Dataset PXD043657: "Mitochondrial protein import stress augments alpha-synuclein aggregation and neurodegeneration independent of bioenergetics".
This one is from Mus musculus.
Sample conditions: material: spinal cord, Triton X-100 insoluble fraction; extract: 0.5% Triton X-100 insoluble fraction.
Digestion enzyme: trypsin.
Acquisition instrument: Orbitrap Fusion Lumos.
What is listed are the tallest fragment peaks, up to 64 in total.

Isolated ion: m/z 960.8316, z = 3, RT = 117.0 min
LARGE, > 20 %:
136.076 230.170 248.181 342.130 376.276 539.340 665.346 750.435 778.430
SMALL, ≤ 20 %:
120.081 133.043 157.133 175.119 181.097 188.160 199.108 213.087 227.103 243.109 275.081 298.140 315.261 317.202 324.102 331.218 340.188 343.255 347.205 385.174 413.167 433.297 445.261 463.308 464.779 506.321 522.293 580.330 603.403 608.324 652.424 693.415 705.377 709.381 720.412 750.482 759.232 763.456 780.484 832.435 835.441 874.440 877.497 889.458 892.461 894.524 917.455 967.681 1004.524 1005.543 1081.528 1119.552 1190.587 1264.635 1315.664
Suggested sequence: [+229.1629]-SQYGLPEDAIVYC[+57.0215]NFNQLYK[+229.1629], probability 0.99
Modifications: a TMT 6/10/11-plex tag on the N-terminus, carbamidomethylation on C13 and a TMT 6/10/11-plex tag on K20
Chemical formula: C126[13C]8H200N28[15N]2O38S
Error: +5.6 ppm
Bonds covered: 14 of 19
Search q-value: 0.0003
Species: Mus musculus
Measured neutral mass: 2879.473 Da
Peak labels:
778.430: b5
230.170: tag ion
342.130: PED internal
376.276: y1
665.346: b4
136.076: Imm-Y
750.435: a5
539.340: y2
227.103: PE internal
1190.587: b9
1119.552: b8
652.424: y3
413.167: PEDA internal
608.324: b3
120.081: Imm-F
199.108: PE-CO internal
445.261: b2
133.043: Imm-C(cam)
580.330: a3
275.081: C[+57.0215]N internal
763.456: y4-NH3
243.109: NQ internal
340.188: LPE internal
780.484: y4
324.102: YC[+57.0215] internal
894.524: y5
877.497: y5-NH3
317.202: b1
1315.664: y8
1004.524: b7